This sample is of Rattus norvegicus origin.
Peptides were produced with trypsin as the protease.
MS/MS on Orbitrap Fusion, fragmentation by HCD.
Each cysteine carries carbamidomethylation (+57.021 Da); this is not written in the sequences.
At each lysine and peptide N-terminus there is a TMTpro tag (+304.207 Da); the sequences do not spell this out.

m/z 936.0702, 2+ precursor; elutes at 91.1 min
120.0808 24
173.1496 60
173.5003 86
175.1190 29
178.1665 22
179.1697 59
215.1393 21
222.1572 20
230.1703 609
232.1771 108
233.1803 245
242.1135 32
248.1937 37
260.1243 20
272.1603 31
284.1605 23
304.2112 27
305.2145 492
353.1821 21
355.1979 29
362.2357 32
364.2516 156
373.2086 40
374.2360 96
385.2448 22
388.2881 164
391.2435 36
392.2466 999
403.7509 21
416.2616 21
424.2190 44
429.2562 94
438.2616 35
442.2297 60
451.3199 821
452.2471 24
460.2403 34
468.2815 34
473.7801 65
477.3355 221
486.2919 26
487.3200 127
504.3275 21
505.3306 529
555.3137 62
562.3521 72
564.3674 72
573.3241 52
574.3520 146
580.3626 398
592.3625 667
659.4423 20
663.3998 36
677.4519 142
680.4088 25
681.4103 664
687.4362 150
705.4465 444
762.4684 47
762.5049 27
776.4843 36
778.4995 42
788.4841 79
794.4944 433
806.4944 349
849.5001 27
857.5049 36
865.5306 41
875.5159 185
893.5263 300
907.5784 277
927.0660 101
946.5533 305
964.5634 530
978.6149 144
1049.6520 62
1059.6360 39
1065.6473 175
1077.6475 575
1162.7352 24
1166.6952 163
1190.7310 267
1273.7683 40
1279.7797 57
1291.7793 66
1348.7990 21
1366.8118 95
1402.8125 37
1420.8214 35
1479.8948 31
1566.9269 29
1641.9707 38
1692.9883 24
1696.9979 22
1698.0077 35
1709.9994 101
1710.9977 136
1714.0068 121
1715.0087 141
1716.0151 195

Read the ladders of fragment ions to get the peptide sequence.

The 2+ precursor at m/z 936.0702 corresponds to a neutral mass of 1870.126 Da.

y ions in order from the C-terminus, measured from water plus a proton (19.018):
y1 451.3199: +432.3021 = K(+304.21)
y2 580.3626: +129.0427 = E
y3 681.4103: +101.0477 = T
y4 794.4944: +113.0841 = L/I
y5 907.5784: +113.0840 = L/I
y6 978.6149: +71.0365 = A
y7 1065.6473: +87.0324 = S
y8 1166.6952: +101.0479 = T
y9 1279.7797: +113.0845 = L/I
y10 1366.8118: +87.0321 = S
y11 1479.8948: +113.0830 = L/I
Subtracting the last y ion from MH+: 391.24 = S with the terminal +304.21

b series, read from the N-terminus, starting from a proton (1.007):
b1 392.2466: +391.2393 = S with the terminal +304.21
b2 505.3306: +113.0840 = L/I
b3 592.3625: +87.0319 = S
b4 705.4465: +113.0840 = L/I
b5 806.4944: +101.0479 = T
b6 893.5263: +87.0319 = S
b7 964.5634: +71.0371 = A
b8 1077.6475: +113.0841 = L/I
b9 1190.7310: +113.0835 = L/I
b10 1291.7793: +101.0483 = T
b11 1420.8214: +129.0421 = E
Difference between MH+ less water and the last b ion: 432.30 = K(+304.21)

The peptide in the match is SISLTSALLTEK, at 1870.127 Da by calculation. The ladders do not distinguish L from I.

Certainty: 0.99
Ions assigned:
392.2466 → b1+
451.3199 → y1+
592.3625 → b3+
681.4103 → y3+
1077.6475 → b8+
964.5634 → b7+
505.3306 → b2+
305.2145 → tag ion
705.4465 → b4+
794.4944 → y4+
580.3626 → y2+
806.4944 → b5+
946.5533 → b7-H2O+
893.5263 → b6+
907.5784 → y5+
1190.7310 → b9+
477.3355 → a2+
875.5159 → b6-H2O+
1065.6473 → y7+
1166.6952 → y8+
364.2516 → a1+
687.4362 → b4-H2O+
574.3520 → b3-H2O+
978.6149 → y6+
677.4519 → a4+
487.3200 → b2-H2O+
927.0660 → precursor-H2O++
1366.8118 → y10+
788.4841 → b5-H2O+
564.3674 → a3+
562.3521 → y2-H2O+
1291.7793 → b10+
1049.6520 → a8+
1279.7797 → y9+
778.4995 → a5+
865.5306 → a6+
373.2086 → int. LTSA
1273.7683 → b10-H2O+
1059.6360 → b8-H2O+
1402.8125 → b11-H2O+
776.4843 → y4-H2O+
663.3998 → y3-H2O+
1420.8214 → b11+
242.1135 → int. TSA-H2O
1479.8948 → y11+
272.1603 → int. SAL
1162.7352 → a9+
385.2448 → int. SALL
215.1393 → int. LT
1348.7990 → y10-H2O+
260.1243 → int. TSA